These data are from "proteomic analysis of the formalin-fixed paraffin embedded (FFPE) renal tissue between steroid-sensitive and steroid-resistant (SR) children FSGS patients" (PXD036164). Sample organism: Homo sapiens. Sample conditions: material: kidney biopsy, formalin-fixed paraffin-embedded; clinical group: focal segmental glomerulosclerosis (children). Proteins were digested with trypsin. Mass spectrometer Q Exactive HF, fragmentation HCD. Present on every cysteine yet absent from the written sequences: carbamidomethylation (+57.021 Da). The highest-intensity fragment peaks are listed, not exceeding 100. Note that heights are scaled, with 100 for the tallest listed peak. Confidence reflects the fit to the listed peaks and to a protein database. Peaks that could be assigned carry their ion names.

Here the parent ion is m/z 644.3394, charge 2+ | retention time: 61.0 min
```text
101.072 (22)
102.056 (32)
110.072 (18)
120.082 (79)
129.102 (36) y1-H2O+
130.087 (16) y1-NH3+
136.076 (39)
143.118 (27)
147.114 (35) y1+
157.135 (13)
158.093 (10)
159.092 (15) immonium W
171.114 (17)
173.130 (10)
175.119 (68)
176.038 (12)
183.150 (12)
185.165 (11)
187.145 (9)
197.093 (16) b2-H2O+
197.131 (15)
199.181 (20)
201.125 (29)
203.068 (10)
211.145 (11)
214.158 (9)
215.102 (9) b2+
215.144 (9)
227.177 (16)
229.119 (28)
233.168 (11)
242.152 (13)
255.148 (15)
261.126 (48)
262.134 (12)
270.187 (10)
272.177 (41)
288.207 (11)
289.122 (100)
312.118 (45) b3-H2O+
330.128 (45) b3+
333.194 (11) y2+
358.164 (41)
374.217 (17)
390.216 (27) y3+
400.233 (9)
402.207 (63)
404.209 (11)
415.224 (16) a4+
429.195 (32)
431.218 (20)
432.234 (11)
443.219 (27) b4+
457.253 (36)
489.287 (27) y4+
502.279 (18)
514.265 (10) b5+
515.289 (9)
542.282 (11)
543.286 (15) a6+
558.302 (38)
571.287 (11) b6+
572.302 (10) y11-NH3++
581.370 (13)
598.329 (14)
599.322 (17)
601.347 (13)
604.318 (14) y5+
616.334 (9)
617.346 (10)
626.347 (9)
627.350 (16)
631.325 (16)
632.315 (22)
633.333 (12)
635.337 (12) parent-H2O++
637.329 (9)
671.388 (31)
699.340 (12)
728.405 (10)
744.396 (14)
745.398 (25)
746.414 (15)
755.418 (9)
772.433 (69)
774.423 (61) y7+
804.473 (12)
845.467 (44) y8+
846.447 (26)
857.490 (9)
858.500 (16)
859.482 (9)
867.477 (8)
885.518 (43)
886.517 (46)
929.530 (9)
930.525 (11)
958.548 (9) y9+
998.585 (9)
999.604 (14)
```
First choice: (fo)-VSDLAGLDVGWK
Confidence: 90%
Next best: none found
Modified residues: formylation on the N-terminus; Calculated mass: 1286.6507 Da; Share of listed intensity explained: 23%; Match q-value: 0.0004; Taxon: Homo sapiens; Order not fixed by the main ion series: V1-S2